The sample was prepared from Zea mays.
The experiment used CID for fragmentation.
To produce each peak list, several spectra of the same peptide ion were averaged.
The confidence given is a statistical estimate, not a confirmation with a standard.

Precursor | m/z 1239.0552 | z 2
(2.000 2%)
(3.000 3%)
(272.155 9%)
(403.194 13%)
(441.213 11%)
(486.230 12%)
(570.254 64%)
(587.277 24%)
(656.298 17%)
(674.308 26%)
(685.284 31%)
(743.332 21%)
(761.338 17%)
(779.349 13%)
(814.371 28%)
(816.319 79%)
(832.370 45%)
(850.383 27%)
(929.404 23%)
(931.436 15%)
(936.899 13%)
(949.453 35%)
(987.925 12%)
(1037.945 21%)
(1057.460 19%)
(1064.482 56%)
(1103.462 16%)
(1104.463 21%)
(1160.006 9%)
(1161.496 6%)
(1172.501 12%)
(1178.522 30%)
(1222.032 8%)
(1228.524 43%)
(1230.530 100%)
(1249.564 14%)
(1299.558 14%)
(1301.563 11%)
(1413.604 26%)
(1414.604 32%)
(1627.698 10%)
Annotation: y3 +EHR = 441.213; y4 +E = 570.254; y5 +D = 685.284; y6 +M = 816.319; y7 +I = 929.404; y8 +Q = 1057.460; y10 +GN = 1228.524; y11 +A = 1299.558; y12 +N = 1413.604; y14 +VD = 1627.698; y17(2+) +SSA = 936.899; y19(2+) +TT = 1037.945; y20(2+) +M = 1103.462; y21(2+) +I = 1160.006; b3 +SAI = 272.155; b4 +M = 403.194; b8 = 779.349; b9 +A = 850.383; b10 +V = 949.453; b11 +D = 1064.482; b12 +N = 1178.522; b13 +A = 1249.564; b5-H2O = 486.230; b6-H2O = 587.277; b7-H2O = 674.308; b8-H2O = 761.338; b9-H2O = 832.370; b10-H2O = 931.436; b12-NH3 = 1161.496; p-NH3(2+) = 1230.530; y12 13C = 1414.604
Shortlist:
1. SAIMTTSSAVDNAGNQIMDEEHR	0.99
Formula: C98H161N31O40S2
Monoisotopic mass: 2476.0959 Da
Cleavages seen: 16 of 22
Stretches of unproven order: S1-A2, G14-N15, E21-R23